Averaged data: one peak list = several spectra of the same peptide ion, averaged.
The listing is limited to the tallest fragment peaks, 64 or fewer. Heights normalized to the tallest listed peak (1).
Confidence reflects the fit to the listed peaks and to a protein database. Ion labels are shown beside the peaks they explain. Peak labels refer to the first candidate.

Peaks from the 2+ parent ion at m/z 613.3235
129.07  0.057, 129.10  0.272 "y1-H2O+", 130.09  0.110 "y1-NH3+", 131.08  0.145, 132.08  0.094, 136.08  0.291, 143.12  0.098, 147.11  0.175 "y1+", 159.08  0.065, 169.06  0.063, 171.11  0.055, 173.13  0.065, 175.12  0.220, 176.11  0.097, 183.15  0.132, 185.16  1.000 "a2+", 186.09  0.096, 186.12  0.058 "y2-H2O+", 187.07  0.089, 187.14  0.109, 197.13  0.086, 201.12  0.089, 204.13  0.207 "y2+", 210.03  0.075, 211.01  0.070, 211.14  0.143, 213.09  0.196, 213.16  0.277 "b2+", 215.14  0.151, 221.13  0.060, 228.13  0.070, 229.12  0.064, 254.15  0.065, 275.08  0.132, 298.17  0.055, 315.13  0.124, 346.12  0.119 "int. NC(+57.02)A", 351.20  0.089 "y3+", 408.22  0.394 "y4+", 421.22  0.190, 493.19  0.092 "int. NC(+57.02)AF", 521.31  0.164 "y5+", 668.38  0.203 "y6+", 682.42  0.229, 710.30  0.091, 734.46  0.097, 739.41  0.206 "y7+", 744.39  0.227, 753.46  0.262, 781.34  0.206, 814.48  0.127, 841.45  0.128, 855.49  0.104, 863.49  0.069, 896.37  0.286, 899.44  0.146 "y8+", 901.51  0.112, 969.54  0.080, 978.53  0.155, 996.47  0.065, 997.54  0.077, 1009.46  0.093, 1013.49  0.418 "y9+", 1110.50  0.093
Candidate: VINC(+57.02)AFIGFGK [99%]
Share of listed intensity explained: 41%
Bond coverage: 9 of 10
Organism: Escherichia coli
Order taken from the database: V1-I2

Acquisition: Source species: Escherichia coli. Fragmentation = HCD.